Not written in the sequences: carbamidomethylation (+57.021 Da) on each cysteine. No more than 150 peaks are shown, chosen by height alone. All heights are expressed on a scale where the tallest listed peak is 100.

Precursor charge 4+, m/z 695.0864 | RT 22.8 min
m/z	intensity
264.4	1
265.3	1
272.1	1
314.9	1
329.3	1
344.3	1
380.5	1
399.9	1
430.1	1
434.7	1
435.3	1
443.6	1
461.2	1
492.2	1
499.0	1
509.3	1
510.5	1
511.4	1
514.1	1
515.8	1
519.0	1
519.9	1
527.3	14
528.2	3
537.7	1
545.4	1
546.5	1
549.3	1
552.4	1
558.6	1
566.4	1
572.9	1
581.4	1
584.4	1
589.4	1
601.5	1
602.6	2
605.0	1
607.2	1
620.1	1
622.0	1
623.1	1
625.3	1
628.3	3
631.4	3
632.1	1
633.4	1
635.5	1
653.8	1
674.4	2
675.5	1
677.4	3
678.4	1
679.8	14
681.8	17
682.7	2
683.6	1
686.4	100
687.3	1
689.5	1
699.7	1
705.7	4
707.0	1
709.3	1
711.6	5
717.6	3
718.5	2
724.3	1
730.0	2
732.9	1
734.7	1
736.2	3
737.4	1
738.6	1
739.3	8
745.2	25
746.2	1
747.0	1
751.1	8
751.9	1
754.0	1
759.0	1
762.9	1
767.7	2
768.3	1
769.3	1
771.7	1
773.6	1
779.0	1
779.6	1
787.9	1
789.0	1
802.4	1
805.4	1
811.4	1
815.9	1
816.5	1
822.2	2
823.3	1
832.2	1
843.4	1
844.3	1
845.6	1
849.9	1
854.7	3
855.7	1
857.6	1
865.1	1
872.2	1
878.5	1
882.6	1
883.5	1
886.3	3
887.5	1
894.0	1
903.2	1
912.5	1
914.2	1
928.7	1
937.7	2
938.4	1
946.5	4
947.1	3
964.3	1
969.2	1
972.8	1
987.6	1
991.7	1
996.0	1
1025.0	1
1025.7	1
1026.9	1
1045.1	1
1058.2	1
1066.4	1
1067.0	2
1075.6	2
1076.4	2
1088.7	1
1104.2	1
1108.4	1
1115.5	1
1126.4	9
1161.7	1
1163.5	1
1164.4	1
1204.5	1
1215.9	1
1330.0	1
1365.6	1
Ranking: unknown
Precursor neutral mass: 2776.316 Da

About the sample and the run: The sample was taken from Arabidopsis thaliana. Sample conditions: material: recombinant phototropin2 protein. Proteins were cut into peptides with trypsin. Which instrument and fragmentation? LTQ Orbitrap and CID. Fragment masses are of low resolution, good to about 0.5 m/z.